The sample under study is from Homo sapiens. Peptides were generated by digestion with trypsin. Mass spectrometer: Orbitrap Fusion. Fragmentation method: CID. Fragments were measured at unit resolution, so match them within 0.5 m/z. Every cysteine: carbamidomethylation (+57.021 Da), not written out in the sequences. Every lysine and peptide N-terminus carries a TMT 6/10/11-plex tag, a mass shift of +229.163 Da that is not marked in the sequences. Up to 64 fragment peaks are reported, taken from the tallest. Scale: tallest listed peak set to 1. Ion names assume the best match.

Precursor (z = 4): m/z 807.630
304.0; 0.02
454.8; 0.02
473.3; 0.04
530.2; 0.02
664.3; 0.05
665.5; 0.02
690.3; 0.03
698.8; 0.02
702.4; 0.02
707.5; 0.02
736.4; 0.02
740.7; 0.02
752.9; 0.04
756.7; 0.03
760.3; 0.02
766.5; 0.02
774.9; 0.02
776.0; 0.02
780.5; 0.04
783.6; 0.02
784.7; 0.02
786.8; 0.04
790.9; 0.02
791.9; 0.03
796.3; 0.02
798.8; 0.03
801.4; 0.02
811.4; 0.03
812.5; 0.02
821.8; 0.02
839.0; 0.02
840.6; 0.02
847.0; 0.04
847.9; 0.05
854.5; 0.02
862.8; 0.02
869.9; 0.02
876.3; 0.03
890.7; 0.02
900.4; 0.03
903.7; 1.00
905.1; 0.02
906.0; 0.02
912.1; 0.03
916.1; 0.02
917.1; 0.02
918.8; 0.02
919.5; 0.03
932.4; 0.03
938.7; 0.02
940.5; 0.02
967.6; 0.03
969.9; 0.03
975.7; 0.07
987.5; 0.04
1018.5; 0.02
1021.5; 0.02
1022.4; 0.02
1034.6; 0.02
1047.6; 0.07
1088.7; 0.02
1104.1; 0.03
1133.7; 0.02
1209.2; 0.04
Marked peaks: 1047.6 y16^2, 664.3 b4, 1209.2 y19^2, 690.3 y5, 811.4 b5, 932.4 y7, 967.6 y15^2, 1104.1 y17^2, 1021.5 b7, 530.2 y4, 812.5 b5 isotope, 665.5 b4 isotope
Leading candidate: YSIAFPLLCTHFMSCTHELCPEER
Estimated probability: 0.99
Mods: only the fixed ones
Chemical formula: C139[13C]4H216N35[15N]O41S4
Theoretical neutral mass: 3226.4911 Da
Bond coverage: 8 of 23
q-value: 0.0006
Protein match: Nck-associated protein 1 (NCKAP1, Q9Y2A7)
Protein's organism: Homo sapiens
Precursor neutral mass: 3226.491 Da
Residues whose order the peaks leave open: Y1-A4, P6-L7, T10-H17, E18-L19, P21-R24